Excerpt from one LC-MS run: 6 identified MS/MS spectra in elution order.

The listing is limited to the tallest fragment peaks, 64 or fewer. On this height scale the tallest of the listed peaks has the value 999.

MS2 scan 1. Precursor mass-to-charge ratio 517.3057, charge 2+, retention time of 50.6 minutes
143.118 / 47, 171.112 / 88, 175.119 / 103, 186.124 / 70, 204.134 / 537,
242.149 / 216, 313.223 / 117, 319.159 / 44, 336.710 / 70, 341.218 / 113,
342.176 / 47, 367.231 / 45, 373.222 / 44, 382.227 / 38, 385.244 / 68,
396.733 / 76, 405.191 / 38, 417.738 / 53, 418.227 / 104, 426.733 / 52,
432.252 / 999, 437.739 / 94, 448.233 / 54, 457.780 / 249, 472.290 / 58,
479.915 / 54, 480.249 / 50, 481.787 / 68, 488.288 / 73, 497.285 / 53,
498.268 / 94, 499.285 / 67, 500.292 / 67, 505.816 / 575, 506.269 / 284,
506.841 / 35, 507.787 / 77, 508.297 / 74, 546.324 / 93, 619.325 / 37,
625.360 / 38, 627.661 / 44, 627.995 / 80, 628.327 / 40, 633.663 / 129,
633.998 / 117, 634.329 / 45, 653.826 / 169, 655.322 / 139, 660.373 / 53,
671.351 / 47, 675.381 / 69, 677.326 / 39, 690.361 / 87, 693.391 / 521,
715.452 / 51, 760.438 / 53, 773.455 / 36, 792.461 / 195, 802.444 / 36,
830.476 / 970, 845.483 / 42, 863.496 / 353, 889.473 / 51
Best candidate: AVAVFKVDGK (secure)
Molecular formula: C48H80N12O13
Theoretical neutral mass: 1032.5968 Da
Fragment ions:
143.118 / 47 "a2", 171.112 / 88 "b2", 175.119 / 103 "?", 186.124 / 70 "y2-H2O", 204.134 / 537 "y2",
242.149 / 216 "b3", 313.223 / 117 "a4", 319.159 / 44 "y3", 336.710 / 70 "?", 341.218 / 113 "b4",
342.176 / 47 "?", 367.231 / 45 "?", 373.222 / 44 "?", 382.227 / 38 "?", 385.244 / 68 "?",
396.733 / 76 "y7++", 405.191 / 38 "?", 417.738 / 53 "?", 418.227 / 104 "y4", 426.733 / 52 "?",
432.252 / 999 "y8++", 437.739 / 94 "?", 448.233 / 54 "?", 457.780 / 249 "?", 472.290 / 58 "?",
479.915 / 54 "?", 480.249 / 50 "?", 481.787 / 68 "y9++", 488.288 / 73 "b5", 497.285 / 53 "?",
498.268 / 94 "?", 499.285 / 67 "?", 500.292 / 67 "?", 505.816 / 575 "?", 506.269 / 284 "?",
506.841 / 35 "?", 507.787 / 77 "?", 508.297 / 74 "parent-H2O++", 546.324 / 93 "y5", 619.325 / 37 "?",
625.360 / 38 "?", 627.661 / 44 "?", 627.995 / 80 "?", 628.327 / 40 "?", 633.663 / 129 "?",
633.998 / 117 "?", 634.329 / 45 "?", 653.826 / 169 "?", 655.322 / 139 "?", 660.373 / 53 "?",
671.351 / 47 "?", 675.381 / 69 "y6-H2O", 677.326 / 39 "?", 690.361 / 87 "?", 693.391 / 521 "y6",
715.452 / 51 "b7", 760.438 / 53 "?", 773.455 / 36 "?", 792.461 / 195 "y7", 802.444 / 36 "?",
830.476 / 970 "b8", 845.483 / 42 "y8-H2O", 863.496 / 353 "y8", 889.473 / 51 "?"

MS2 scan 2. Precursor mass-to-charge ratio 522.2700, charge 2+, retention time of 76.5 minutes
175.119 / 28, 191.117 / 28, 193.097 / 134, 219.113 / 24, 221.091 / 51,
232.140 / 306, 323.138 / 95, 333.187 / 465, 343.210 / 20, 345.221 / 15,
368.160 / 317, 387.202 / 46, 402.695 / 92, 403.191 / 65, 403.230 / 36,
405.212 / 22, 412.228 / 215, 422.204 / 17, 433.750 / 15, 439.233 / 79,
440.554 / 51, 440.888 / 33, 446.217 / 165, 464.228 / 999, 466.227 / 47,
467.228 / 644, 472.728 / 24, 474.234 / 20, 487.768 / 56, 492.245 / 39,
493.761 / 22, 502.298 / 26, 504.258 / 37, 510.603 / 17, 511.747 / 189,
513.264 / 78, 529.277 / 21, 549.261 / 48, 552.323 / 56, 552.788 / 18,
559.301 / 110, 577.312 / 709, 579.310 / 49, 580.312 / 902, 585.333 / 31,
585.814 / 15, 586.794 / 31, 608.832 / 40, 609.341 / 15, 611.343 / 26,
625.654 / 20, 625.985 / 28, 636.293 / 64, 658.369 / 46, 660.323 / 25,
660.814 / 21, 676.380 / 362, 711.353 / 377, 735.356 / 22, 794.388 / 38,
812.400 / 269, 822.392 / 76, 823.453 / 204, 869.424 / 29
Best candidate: GYFVLMTGR (secure)
Molecular formula: C48H74N12O12S
Theoretical neutral mass: 1042.5270 Da
Fragment ions:
175.119 / 28 "y1", 191.117 / 28 "?", 193.097 / 134 "a2", 219.113 / 24 "?", 221.091 / 51 "b2",
232.140 / 306 "y2", 323.138 / 95 "?", 333.187 / 465 "y3", 343.210 / 20 "?", 345.221 / 15 "?",
368.160 / 317 "b3", 387.202 / 46 "?", 402.695 / 92 "?", 403.191 / 65 "?", 403.230 / 36 "?",
405.212 / 22 "?", 412.228 / 215 "y7++", 422.204 / 17 "?", 433.750 / 15 "?", 439.233 / 79 "a4",
440.554 / 51 "?", 440.888 / 33 "?", 446.217 / 165 "y4-H2O", 464.228 / 999 "y4", 466.227 / 47 "?",
467.228 / 644 "b4", 472.728 / 24 "?", 474.234 / 20 "?", 487.768 / 56 "?", 492.245 / 39 "?",
493.761 / 22 "y8++", 502.298 / 26 "?", 504.258 / 37 "?", 510.603 / 17 "?", 511.747 / 189 "?",
513.264 / 78 "parent-H2O++", 529.277 / 21 "?", 549.261 / 48 "?", 552.323 / 56 "?", 552.788 / 18 "?",
559.301 / 110 "y5-H2O", 577.312 / 709 "y5", 579.310 / 49 "?", 580.312 / 902 "b5", 585.333 / 31 "?",
585.814 / 15 "?", 586.794 / 31 "?", 608.832 / 40 "?", 609.341 / 15 "?", 611.343 / 26 "?",
625.654 / 20 "?", 625.985 / 28 "?", 636.293 / 64 "?", 658.369 / 46 "y6-H2O", 660.323 / 25 "?",
660.814 / 21 "?", 676.380 / 362 "y6", 711.353 / 377 "b6", 735.356 / 22 "?", 794.388 / 38 "b7-H2O",
812.400 / 269 "b7", 822.392 / 76 "?", 823.453 / 204 "y7", 869.424 / 29 "b8"

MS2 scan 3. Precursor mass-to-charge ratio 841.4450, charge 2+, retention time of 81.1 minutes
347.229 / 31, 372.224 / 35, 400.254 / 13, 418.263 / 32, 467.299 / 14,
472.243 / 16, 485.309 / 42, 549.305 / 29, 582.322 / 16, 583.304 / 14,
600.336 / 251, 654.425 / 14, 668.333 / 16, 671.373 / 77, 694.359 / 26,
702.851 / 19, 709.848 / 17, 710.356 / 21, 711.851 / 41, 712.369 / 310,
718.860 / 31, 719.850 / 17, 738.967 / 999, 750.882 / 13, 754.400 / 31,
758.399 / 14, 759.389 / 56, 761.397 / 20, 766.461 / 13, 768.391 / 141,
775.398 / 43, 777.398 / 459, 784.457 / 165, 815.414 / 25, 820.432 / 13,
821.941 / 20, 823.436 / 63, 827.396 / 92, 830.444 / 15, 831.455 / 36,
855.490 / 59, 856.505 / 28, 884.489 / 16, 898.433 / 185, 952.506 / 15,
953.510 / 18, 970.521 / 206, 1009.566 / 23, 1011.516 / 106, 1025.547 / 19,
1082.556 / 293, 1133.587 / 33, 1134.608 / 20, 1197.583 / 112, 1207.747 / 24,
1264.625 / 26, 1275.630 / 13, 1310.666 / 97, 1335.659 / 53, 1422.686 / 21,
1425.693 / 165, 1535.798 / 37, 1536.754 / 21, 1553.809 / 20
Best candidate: KKDLDALADYMASLK (secure)
Molecular formula: C74H124N18O24S
Theoretical neutral mass: 1680.8757 Da
Fragment ions:
347.229 / 31 "y3", 372.224 / 35 "b3", 400.254 / 13 "y4-H2O", 418.263 / 32 "y4", 467.299 / 14 "b4-H2O",
472.243 / 16 "int. KDLD", 485.309 / 42 "b4", 549.305 / 29 "y5", 582.322 / 16 "b5-H2O", 583.304 / 14 "b5-NH3",
600.336 / 251 "b5", 654.425 / 14 "?", 668.333 / 16 "b12++", 671.373 / 77 "b6", 694.359 / 26 "y6-H2O",
702.851 / 19 "b13-H2O++", 709.848 / 17 "?", 710.356 / 21 "?", 711.851 / 41 "b13++", 712.369 / 310 "y6",
718.860 / 31 "?", 719.850 / 17 "?", 738.967 / 999 "?", 750.882 / 13 "?", 754.400 / 31 "?",
758.399 / 14 "?", 759.389 / 56 "b14-H2O++", 761.397 / 20 "?", 766.461 / 13 "?", 768.391 / 141 "b14++",
775.398 / 43 "?", 777.398 / 459 "y14++", 784.457 / 165 "b7", 815.414 / 25 "?", 820.432 / 13 "?",
821.941 / 20 "?", 823.436 / 63 "?", 827.396 / 92 "y7", 830.444 / 15 "?", 831.455 / 36 "?",
855.490 / 59 "b8", 856.505 / 28 "?", 884.489 / 16 "?", 898.433 / 185 "y8", 952.506 / 15 "b9-H2O",
953.510 / 18 "?", 970.521 / 206 "b9", 1009.566 / 23 "?", 1011.516 / 106 "y9", 1025.547 / 19 "?",
1082.556 / 293 "y10", 1133.587 / 33 "b10", 1134.608 / 20 "?", 1197.583 / 112 "y11", 1207.747 / 24 "?",
1264.625 / 26 "b11", 1275.630 / 13 "?", 1310.666 / 97 "y12", 1335.659 / 53 "b12", 1422.686 / 21 "b13",
1425.693 / 165 "y13", 1535.798 / 37 "?", 1536.754 / 21 "y14-NH3", 1553.809 / 20 "?"

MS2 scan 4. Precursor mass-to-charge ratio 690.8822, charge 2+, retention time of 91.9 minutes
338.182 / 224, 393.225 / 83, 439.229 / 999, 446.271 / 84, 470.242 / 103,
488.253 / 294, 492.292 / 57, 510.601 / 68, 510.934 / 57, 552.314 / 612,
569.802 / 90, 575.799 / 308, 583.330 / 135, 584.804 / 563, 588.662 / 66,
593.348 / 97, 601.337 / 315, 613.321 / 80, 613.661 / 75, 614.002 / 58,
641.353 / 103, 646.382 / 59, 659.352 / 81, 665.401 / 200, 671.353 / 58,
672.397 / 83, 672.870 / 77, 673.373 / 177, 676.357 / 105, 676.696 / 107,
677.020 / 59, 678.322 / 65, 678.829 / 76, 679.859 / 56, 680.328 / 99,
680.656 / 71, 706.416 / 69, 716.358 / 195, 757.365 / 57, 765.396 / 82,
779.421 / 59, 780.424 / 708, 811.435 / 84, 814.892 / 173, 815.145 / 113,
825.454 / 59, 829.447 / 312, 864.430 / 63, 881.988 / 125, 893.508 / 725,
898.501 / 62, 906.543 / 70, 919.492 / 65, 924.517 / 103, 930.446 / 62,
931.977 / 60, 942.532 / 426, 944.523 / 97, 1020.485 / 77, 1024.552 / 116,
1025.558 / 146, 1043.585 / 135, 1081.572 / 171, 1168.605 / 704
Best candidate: VLSGMLDIITYR (secure)
Molecular formula: C62H105N15O18S
Theoretical neutral mass: 1379.7483 Da
Fragment ions:
338.182 / 224 "y2", 393.225 / 83 "?", 439.229 / 999 "y3", 446.271 / 84 "?", 470.242 / 103 "b5-H2O",
488.253 / 294 "b5", 492.292 / 57 "?", 510.601 / 68 "?", 510.934 / 57 "?", 552.314 / 612 "y4",
569.802 / 90 "?", 575.799 / 308 "y10-H2O++", 583.330 / 135 "b6-H2O", 584.804 / 563 "y10++", 588.662 / 66 "?",
593.348 / 97 "?", 601.337 / 315 "b6", 613.321 / 80 "?", 613.661 / 75 "?", 614.002 / 58 "?",
641.353 / 103 "y11++", 646.382 / 59 "?", 659.352 / 81 "?", 665.401 / 200 "y5", 671.353 / 58 "?",
672.397 / 83 "?", 672.870 / 77 "?", 673.373 / 177 "?", 676.357 / 105 "?", 676.696 / 107 "?",
677.020 / 59 "?", 678.322 / 65 "?", 678.829 / 76 "?", 679.859 / 56 "?", 680.328 / 99 "?",
680.656 / 71 "?", 706.416 / 69 "?", 716.358 / 195 "b7", 757.365 / 57 "?", 765.396 / 82 "?",
779.421 / 59 "?", 780.424 / 708 "y6", 811.435 / 84 "b8-H2O", 814.892 / 173 "?", 815.145 / 113 "?",
825.454 / 59 "?", 829.447 / 312 "b8", 864.430 / 63 "?", 881.988 / 125 "?", 893.508 / 725 "y7",
898.501 / 62 "?", 906.543 / 70 "?", 919.492 / 65 "?", 924.517 / 103 "b9-H2O", 930.446 / 62 "?",
931.977 / 60 "?", 942.532 / 426 "b9", 944.523 / 97 "?", 1020.485 / 77 "?", 1024.552 / 116 "y8",
1025.558 / 146 "y8 M+1", 1043.585 / 135 "b10", 1081.572 / 171 "y9", 1168.605 / 704 "y10"

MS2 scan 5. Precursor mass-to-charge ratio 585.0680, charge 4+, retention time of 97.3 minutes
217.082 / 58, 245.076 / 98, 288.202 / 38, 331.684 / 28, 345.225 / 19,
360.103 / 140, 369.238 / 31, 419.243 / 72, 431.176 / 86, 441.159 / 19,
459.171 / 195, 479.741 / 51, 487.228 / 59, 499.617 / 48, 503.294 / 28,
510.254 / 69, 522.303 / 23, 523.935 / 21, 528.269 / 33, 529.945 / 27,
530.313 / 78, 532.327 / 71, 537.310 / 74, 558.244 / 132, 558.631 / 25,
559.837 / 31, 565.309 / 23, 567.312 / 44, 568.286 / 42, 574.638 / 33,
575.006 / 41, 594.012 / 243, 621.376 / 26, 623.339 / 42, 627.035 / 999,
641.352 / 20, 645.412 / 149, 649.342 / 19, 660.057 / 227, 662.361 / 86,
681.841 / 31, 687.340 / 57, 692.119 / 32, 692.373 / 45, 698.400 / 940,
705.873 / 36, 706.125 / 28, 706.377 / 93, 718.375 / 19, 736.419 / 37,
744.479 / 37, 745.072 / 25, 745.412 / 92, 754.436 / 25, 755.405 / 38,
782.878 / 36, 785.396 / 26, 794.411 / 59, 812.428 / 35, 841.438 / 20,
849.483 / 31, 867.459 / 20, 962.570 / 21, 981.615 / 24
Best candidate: DEDVVGLISIRDLIHPAYVGR (probable)
Molecular formula: C104H169N29O32
Theoretical neutral mass: 2336.2488 Da
Fragment ions:
217.082 / 58 "a2", 245.076 / 98 "b2", 288.202 / 38 "?", 331.684 / 28 "y6++", 345.225 / 19 "?",
360.103 / 140 "b3", 369.238 / 31 "?", 419.243 / 72 "int. IHPA", 431.176 / 86 "a4", 441.159 / 19 "b4-H2O",
459.171 / 195 "b4", 479.741 / 51 "?", 487.228 / 59 "?", 499.617 / 48 "y13+++", 503.294 / 28 "?",
510.254 / 69 "?", 522.303 / 23 "?", 523.935 / 21 "?", 528.269 / 33 "?", 529.945 / 27 "?",
530.313 / 78 "?", 532.327 / 71 "?", 537.310 / 74 "y14+++", 558.244 / 132 "b5", 558.631 / 25 "?",
559.837 / 31 "?", 565.309 / 23 "y5", 567.312 / 44 "?", 568.286 / 42 "?", 574.638 / 33 "?",
575.006 / 41 "y15+++", 594.012 / 243 "y16+++", 621.376 / 26 "?", 623.339 / 42 "?", 627.035 / 999 "y17+++",
641.352 / 20 "?", 645.412 / 149 "?", 649.342 / 19 "?", 660.057 / 227 "y18+++", 662.361 / 86 "y6",
681.841 / 31 "?", 687.340 / 57 "?", 692.119 / 32 "?", 692.373 / 45 "?", 698.400 / 940 "y19+++",
705.873 / 36 "?", 706.125 / 28 "?", 706.377 / 93 "?", 718.375 / 19 "?", 736.419 / 37 "?",
744.479 / 37 "?", 745.072 / 25 "?", 745.412 / 92 "?", 754.436 / 25 "?", 755.405 / 38 "?",
782.878 / 36 "?", 785.396 / 26 "?", 794.411 / 59 "?", 812.428 / 35 "?", 841.438 / 20 "?",
849.483 / 31 "?", 867.459 / 20 "?", 962.570 / 21 "?", 981.615 / 24 "?"

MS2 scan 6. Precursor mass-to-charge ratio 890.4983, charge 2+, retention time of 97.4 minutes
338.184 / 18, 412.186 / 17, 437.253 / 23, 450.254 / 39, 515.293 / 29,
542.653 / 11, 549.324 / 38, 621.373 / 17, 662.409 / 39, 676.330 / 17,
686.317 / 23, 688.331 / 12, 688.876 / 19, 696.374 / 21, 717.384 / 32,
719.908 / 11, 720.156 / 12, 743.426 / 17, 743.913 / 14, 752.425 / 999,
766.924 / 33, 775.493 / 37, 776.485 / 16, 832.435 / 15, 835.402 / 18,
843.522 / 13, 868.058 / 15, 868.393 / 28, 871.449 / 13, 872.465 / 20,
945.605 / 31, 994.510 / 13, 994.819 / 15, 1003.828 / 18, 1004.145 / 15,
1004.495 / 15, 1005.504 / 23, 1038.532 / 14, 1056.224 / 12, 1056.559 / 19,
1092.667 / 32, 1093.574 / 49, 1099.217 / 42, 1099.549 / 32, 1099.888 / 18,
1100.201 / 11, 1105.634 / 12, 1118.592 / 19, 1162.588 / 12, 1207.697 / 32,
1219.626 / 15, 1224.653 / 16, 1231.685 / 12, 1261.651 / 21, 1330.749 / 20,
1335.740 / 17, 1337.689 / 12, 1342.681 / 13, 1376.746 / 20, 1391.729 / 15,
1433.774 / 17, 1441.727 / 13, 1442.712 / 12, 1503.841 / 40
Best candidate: YLPAQDFGILIVTTTK (secure)
Molecular formula: C84H134N18O24
Theoretical neutral mass: 1778.9818 Da
Fragment ions:
338.184 / 18 "?", 412.186 / 17 "int. PAQD", 437.253 / 23 "?", 450.254 / 39 "y4", 515.293 / 29 "?",
542.653 / 11 "?", 549.324 / 38 "y5", 621.373 / 17 "?", 662.409 / 39 "y6", 676.330 / 17 "?",
686.317 / 23 "?", 688.331 / 12 "b6", 688.876 / 19 "?", 696.374 / 21 "?", 717.384 / 32 "?",
719.908 / 11 "?", 720.156 / 12 "?", 743.426 / 17 "y14-H2O++", 743.913 / 14 "y14-NH3++", 752.425 / 999 "y14++",
766.924 / 33 "?", 775.493 / 37 "y7", 776.485 / 16 "?", 832.435 / 15 "?", 835.402 / 18 "b7",
843.522 / 13 "?", 868.058 / 15 "?", 868.393 / 28 "?", 871.449 / 13 "?", 872.465 / 20 "?",
945.605 / 31 "y9", 994.510 / 13 "?", 994.819 / 15 "?", 1003.828 / 18 "?", 1004.145 / 15 "?",
1004.495 / 15 "?", 1005.504 / 23 "b9", 1038.532 / 14 "?", 1056.224 / 12 "?", 1056.559 / 19 "?",
1092.667 / 32 "y10", 1093.574 / 49 "?", 1099.217 / 42 "?", 1099.549 / 32 "?", 1099.888 / 18 "?",
1100.201 / 11 "?", 1105.634 / 12 "?", 1118.592 / 19 "b10", 1162.588 / 12 "?", 1207.697 / 32 "y11",
1219.626 / 15 "?", 1224.653 / 16 "?", 1231.685 / 12 "b11", 1261.651 / 21 "?", 1330.749 / 20 "b12",
1335.740 / 17 "y12", 1337.689 / 12 "?", 1342.681 / 13 "?", 1376.746 / 20 "?", 1391.729 / 15 "?",
1433.774 / 17 "?", 1441.727 / 13 "?", 1442.712 / 12 "?", 1503.841 / 40 "y14"

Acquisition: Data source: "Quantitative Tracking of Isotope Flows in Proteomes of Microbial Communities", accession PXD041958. The study develops a proteomic stable isotope probing method that identifies and quantifies 15N incorporation into thousands of proteins from microbial community samples. It was validated with acid mine drainage biofilm standards of known 15N enrichment and then used to follow 15N flow from established into regrowing biofilms over time. These runs are repeat injections of one dynamic SIP sample at the first time point. Chemoautotrophic acid mine drainage biofilms grown in laboratory bioreactors with (15NH4)2SO4 as nitrogen source; whole-cell protein extract digested and analysed by LC-MS/MS on an LTQ Orbitrap Velos with Orbitrap MS2. Enzyme: trypsin. Fragmentation by CID; spectra measured on LTQ Orbitrap Velos.